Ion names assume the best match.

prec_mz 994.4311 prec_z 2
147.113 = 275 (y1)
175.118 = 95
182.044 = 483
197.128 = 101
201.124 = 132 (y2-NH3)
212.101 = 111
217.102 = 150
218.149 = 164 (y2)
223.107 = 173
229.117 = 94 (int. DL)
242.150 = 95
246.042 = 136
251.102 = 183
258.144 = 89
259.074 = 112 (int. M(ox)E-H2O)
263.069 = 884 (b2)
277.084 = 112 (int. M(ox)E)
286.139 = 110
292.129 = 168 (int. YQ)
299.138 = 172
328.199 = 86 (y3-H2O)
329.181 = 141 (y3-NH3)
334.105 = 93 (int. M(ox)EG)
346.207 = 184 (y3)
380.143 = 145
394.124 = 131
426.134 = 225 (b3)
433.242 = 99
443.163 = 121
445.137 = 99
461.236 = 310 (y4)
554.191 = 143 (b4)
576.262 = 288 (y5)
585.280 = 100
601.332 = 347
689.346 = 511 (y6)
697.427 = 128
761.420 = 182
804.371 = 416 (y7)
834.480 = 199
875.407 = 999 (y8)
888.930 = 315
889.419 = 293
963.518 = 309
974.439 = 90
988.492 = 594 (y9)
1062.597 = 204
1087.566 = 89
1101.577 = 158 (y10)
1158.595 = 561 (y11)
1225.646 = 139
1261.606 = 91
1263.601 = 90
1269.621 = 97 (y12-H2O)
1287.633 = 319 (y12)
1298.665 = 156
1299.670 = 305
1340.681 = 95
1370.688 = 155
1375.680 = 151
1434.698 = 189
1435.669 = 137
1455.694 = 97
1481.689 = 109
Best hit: DM(ox)YQM(ox)EGLIADLDDQAK
Confidence in the match: almost certain, 99%
Lower-ranked matches: n/a
Theoretical neutral mass: 1986.8551 Da; Mass error: -3.7 ppm; Matched intensity: 52%; Backbone bonds with an ion: 15 of 16; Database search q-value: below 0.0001; Protein match: Periplakin isoform X1 (ppl, A0AC58IPA3); Taxon: Danio rerio

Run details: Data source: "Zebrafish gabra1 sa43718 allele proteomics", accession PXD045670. This sample is of Danio rerio origin. For digestion, trypsin was used. The peptides were measured on Q Exactive.